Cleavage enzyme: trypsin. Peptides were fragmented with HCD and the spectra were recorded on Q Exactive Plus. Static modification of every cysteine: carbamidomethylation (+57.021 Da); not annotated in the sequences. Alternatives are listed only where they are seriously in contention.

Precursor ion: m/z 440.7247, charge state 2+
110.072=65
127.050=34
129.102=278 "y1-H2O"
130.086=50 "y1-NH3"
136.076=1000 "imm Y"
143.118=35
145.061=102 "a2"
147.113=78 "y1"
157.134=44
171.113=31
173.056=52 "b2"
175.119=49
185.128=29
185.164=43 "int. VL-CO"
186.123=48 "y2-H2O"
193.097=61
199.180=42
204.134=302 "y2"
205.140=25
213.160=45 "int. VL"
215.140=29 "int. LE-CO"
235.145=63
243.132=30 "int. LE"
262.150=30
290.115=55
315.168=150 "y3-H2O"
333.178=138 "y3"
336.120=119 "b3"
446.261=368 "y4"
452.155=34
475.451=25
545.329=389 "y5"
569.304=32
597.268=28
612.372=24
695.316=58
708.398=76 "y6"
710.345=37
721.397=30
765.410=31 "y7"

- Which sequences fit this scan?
  DGYVLEGK
Est. probability: 99%
Not ruled out: nothing close

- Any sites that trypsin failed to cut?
  No missed cleavages.

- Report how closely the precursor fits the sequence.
  Taking 440.7242 as the calculated m/z, the error equals +1.2 ppm.

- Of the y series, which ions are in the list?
  y1, y2, y3, y4, y5, y6 and y7.

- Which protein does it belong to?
  Small ribosomal subunit protein eS8 (RPS8, P62241), residues 186 to 193.